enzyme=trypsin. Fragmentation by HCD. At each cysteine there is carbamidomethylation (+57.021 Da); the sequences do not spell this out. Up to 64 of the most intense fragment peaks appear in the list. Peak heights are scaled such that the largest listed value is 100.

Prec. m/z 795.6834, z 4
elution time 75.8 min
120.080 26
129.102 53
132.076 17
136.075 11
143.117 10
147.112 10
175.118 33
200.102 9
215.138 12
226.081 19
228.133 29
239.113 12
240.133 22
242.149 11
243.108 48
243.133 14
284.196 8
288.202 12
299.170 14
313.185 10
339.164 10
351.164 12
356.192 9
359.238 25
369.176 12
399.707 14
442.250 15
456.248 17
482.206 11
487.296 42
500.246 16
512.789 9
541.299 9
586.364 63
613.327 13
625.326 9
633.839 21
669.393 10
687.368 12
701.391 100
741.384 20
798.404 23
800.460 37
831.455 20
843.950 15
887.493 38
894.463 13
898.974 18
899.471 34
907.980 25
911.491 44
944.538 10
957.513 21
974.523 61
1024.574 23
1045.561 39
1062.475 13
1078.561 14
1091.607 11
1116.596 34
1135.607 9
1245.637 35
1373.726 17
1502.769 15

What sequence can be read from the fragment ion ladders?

The precursor sits at m/z 795.6834 with charge 4+, so the neutral mass is 3178.704 Da.

y series from the C-terminal end, starting value H2O + H+ (19.018):
y1 175.118: +156.100 = R
y2 288.202: +113.084 = L/I
y3 359.238: +71.036 = A
y4 487.296: +128.058 = Q
y5 586.364: +99.068 = V
y6 701.391: +115.027 = D
y7 800.460: +99.069 = V
y8 887.493: +87.033 = S
y9 974.523: +87.030 = S
y10 1045.561: +71.038 = A
y11 1116.596: +71.035 = A
y12 1245.637: +129.041 = E
y13 1373.726: +128.089 = K
y14 1502.769: +129.043 = E
How far from the last y ion to MH+? 1676.94 = an unassigned stretch

b series read N-terminus first; origin at a proton (1.007):
b2 243.108: +242.101 = possibly N + Q
b4 500.246: +257.138 = possibly E + K, or R + T
b5 613.327: +113.081 = L/I
b6 741.384: +128.057 = Q
b7 798.404: +57.020 = G
b8 911.491: +113.087 = L/I
b9 1024.574: +113.083 = L/I

b 1024.574 plus y 1502.769 differs from the neutral mass plus two protons by 653.38 = an unassigned stretch

From these steps alone: [gap 242.101][gap 257.138]LQGLL[gap 653.38]EKEAASSVDVQALR. Read L as L or I.

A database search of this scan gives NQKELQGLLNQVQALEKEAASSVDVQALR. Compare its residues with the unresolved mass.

242.101: NQ, 242.102 by calculation
257.138: KE, 257.138 by calculation
653.38: NQVQAL, 653.350 by calculation
The whole peptide comes to 3178.695 Da, against 3178.704 measured.

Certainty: 0.99
What each peak is: 701.391 [y6] | 586.364 [y5] | 974.523 [y9] | 243.108 [b2] | 911.491 [b8] | 487.296 [y4] | 1045.561 [y10] | 887.493 [y8] | 800.460 [y7] | 1245.637 [y12] | 1116.596 [y11] | 899.471 [y17-NH3^2] | 175.118 [y1] | 228.133 [int(LN)] | 359.238 [y3] | 907.980 [y17^2] | 798.404 [b7] | 1024.574 [b9] | 957.513 [y18^2] | 633.839 [b11^2] | 741.384 [b6] | 226.081 [b2-NH3] | 898.974 [y17-H2O^2] | 1373.726 [y13] | 456.248 [b8^2] | 500.246 [b4] | 1502.769 [y14] | 843.950 [y16^2] | 1078.561 [y20^2] | 299.170 [int(LQG)] | 243.133 [int(EL)] | 399.707 [b7^2] | 613.327 [b5] | 894.463 [b8-NH3] | 687.368 [y13^2] | 215.138 [int(EL-CO)] | 288.202 [y2] | 242.149 [int(LQ)] | 313.185 [int(QAL)] | 356.192 [int(LNQ)] | 512.789 [b9^2] | 625.326 [b11-NH3^2] | 200.102 [int(QA)] | 284.196 [int(GLL)]